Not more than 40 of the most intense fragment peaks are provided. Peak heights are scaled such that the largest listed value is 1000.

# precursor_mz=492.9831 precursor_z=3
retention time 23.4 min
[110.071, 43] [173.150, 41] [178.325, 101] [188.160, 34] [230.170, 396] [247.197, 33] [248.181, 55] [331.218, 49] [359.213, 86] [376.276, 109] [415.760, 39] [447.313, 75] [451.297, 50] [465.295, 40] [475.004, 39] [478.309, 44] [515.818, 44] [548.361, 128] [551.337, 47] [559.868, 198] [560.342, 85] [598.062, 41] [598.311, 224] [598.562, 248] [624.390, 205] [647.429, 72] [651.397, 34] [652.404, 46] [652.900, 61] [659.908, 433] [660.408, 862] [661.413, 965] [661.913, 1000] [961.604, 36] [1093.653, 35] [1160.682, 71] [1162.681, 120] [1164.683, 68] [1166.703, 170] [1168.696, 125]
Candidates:
1. [TMT6plex]-EGGK[TMT6plex]VTAK[TMT6plex] - probable, 90%
PTMs: a TMT 6/10/11-plex tag on the N-terminus, a TMT 6/10/11-plex tag on K4 and a TMT 6/10/11-plex tag on K8; Formula: C57[13C]12H120N13[15N]3O18; Calculated mass: 1475.9280 Da; Precursor mass error: -0.4 ppm; Bond coverage: 5 of 7; Precursor neutral mass: 1475.927 Da
Fragment annotation: whole tag at 230.170, a1 at 331.218, b1 at 359.213, y1 at 376.276, b4 2+ at 415.760, y2 at 447.313, b5 2+ at 465.295, b6 2+ at 515.818, y3 at 548.361, b7 2+ at 551.337, y7 2+ at 559.868, y4 at 647.429

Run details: Origin (species): Mus musculus. The sample: strain: C57BL/6J; material: quadriceps muscle; extract: TiO2 phosphopeptide enrichment (acetyl-lysine flow-through); sex: male; mixed groups: young, aged, aged + Corylin, pooled reference. The peptides result from digestion with trypsin. Acquisition instrument: Orbitrap Fusion Lumos.